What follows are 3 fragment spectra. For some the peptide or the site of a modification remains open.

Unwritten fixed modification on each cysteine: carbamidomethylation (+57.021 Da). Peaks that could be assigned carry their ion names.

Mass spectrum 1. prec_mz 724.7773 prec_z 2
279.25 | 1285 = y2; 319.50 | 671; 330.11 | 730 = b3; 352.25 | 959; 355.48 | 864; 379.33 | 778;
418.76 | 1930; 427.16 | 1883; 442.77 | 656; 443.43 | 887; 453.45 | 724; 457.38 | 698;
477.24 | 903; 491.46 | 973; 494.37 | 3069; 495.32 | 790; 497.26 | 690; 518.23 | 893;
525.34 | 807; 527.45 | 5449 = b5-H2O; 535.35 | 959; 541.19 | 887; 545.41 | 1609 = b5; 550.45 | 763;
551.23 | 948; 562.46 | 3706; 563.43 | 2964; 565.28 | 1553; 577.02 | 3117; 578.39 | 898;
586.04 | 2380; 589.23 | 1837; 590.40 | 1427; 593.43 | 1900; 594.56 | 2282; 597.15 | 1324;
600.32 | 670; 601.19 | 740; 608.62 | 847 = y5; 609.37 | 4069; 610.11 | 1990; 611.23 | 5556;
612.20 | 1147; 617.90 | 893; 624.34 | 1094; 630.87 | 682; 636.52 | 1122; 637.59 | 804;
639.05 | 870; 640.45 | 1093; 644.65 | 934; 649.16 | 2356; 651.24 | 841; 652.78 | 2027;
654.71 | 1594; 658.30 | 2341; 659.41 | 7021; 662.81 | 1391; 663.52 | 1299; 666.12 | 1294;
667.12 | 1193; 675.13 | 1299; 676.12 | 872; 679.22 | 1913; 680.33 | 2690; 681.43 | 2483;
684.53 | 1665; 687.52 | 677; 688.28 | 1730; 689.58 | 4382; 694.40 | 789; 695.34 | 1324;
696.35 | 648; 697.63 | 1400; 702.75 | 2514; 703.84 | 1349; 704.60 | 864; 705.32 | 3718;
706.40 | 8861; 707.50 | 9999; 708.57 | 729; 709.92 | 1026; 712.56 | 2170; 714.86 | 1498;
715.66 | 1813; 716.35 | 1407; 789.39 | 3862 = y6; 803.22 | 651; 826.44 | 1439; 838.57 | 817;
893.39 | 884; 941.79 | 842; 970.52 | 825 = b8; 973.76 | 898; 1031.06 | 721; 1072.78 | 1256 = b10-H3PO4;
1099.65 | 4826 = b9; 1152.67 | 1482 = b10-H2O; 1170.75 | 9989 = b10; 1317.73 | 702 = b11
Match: DDVQSDT[Phospho]EEAFI [80%]; alternatively DDVQS[Phospho]DTEEAFI [15%]
Localization is not certain.

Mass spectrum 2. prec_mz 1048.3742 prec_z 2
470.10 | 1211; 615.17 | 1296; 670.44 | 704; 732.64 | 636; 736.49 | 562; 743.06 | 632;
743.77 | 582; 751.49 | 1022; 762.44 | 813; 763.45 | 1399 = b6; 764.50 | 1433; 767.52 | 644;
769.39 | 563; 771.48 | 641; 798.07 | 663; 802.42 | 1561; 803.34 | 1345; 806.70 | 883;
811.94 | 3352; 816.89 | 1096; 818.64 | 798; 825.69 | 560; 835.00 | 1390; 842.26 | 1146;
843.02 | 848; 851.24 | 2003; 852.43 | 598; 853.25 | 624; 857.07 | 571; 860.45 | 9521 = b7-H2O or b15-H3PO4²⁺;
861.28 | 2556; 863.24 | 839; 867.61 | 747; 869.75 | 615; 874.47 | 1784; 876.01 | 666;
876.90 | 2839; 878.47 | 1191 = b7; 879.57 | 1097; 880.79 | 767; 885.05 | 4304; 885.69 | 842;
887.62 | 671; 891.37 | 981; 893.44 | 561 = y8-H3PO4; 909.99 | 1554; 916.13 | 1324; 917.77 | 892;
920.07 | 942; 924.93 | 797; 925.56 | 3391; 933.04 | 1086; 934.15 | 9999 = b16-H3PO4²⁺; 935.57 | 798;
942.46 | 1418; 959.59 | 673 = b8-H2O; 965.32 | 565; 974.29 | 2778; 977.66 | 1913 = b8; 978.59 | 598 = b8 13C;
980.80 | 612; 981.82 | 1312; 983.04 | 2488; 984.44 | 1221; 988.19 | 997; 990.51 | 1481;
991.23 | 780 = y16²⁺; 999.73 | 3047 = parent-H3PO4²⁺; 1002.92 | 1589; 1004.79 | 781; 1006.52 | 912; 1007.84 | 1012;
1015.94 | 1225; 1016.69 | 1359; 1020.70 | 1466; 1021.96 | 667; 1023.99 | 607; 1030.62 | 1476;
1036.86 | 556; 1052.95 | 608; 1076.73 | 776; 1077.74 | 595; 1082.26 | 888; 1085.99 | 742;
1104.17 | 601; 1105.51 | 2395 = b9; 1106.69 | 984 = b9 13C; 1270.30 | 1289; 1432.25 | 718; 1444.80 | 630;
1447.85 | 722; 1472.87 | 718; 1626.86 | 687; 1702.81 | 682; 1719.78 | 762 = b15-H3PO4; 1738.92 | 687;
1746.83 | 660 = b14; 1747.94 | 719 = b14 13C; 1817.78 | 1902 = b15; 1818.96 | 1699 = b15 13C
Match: DHVS[Phospho]EDDVQS[Phospho]DTEEAFI [65%]; alternatively DHVS[Phospho]EDDVQSDT[Phospho]EEAFI [30%]
Localization is not certain.

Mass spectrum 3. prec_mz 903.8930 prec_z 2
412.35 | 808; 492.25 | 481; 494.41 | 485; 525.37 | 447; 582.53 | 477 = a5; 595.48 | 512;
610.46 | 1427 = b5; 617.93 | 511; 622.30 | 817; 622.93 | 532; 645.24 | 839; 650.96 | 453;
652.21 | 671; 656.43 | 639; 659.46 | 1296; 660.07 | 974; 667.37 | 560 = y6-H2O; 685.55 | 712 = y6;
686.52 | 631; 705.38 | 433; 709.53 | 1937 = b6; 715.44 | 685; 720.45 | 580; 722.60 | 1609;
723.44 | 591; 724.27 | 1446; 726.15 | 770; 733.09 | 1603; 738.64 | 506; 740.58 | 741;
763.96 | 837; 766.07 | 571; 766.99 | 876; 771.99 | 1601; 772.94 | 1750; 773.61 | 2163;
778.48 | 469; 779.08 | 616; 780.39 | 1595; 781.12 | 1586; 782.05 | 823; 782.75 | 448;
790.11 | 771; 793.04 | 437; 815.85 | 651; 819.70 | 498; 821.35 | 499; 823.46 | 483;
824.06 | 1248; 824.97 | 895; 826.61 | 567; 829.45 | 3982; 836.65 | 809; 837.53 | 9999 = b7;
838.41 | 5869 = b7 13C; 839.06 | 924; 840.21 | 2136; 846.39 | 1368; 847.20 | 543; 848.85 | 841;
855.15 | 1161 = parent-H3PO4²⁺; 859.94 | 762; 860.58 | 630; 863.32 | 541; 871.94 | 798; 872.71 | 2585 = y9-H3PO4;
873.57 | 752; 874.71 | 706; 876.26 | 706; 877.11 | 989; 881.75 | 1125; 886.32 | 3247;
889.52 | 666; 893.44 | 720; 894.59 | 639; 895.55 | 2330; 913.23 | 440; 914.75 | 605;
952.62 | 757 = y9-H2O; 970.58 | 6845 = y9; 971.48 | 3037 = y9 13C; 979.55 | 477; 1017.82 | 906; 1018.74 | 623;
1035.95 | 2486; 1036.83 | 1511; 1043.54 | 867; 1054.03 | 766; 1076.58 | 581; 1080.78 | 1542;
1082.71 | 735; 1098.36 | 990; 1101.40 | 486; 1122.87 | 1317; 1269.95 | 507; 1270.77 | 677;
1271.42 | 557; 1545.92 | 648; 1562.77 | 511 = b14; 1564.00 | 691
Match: DEVHEVQPTSS[Phospho]GSEIL [70%]; alternatively DEVHEVQPTS[Phospho]SGSEIL [15%]; alternatively DEVHEVQPTSSGS[Phospho]EIL [10%]
Localization is not certain.

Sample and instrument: Organism: Homo sapiens. The study examines the nonconserved N-terminus of the piggyBac transposase and its predicted casein kinase phosphorylation sites in relation to transposition. Purified full-length transposase was analysed by LC-MS/MS to identify phosphorylation sites. Sample conditions: material: purified piggyBac transposase (excised gel band); extract: in-gel AspN digest. Analysis was carried out on LTQ Orbitrap Velos. Expect fragment mass errors of up to 0.5 m/z.